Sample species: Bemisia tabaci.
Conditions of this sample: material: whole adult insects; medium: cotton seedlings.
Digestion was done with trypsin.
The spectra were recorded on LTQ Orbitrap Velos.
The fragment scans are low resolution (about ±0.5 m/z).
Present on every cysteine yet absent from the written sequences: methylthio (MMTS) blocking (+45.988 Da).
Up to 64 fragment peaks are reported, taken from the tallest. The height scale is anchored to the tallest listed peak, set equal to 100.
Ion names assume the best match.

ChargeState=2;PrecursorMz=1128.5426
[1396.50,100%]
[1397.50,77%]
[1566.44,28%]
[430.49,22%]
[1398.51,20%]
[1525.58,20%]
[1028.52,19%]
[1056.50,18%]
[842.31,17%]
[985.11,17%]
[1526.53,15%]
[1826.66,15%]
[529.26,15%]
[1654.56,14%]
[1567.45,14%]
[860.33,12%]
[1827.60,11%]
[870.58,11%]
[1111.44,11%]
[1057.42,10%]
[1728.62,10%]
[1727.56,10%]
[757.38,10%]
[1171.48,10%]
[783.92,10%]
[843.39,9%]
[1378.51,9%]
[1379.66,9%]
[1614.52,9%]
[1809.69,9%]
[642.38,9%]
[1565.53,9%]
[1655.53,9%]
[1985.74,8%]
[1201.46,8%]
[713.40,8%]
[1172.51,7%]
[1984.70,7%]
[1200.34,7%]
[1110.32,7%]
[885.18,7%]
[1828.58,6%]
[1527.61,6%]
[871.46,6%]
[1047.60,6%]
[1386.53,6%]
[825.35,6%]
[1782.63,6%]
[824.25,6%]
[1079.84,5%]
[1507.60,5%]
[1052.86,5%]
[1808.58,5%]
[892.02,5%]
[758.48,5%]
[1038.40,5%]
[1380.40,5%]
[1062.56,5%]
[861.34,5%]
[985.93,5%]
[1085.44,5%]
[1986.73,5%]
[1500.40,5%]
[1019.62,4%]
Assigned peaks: y_5 at 529.26 | y_6 at 642.38 | b_6-H2O at 713.40 | y_7 at 757.38 | y_7 isotope at 758.48 | b_7-H2O at 842.31 | b_7 at 860.33 | b_7 isotope at 861.34 | y_8 at 870.58 | y_8 isotope at 871.46 | y_16^2+ at 892.02 | y_17^2+ at 985.11 | y_18-H2O^2+ at 1019.62 | y_18^2+ at 1028.52 | y_10-H2O at 1038.40 | y_10 at 1056.50 | b_9 at 1085.44 | y_11 at 1171.48 | b_10 at 1200.34 | y_13-H2O at 1378.51 | y_13-H2O isotope at 1379.66 | b_12 at 1386.53 | y_13 at 1396.50 | y_13 isotope at 1397.50 | y_14-H2O at 1507.60 | y_14 at 1525.58 | y_14 isotope at 1526.53 | b_14 at 1614.52 | y_15 at 1654.56 | y_15 isotope at 1655.53 | b_15 at 1727.56 | b_15 isotope at 1728.62 | y_16 at 1782.63 | b_16-H2O at 1808.58 | b_16-NH3 at 1809.69 | b_16 at 1826.66 | b_16 isotope at 1827.60 | b_18 at 1984.70 | b_18 isotope at 1985.74
Best hit: TVSWQEEPQDGELDIVGTPR
Match probability: 0.99
Mods: none | Formula: C97H150N26O36 | Calculated monoisotopic mass: 2255.0706 Da | Mass error: +0.0 ppm | Source protein: GTP cyclohydrolase 1 (A0A7S5HG72) | Measured neutral mass: 2255.071 Da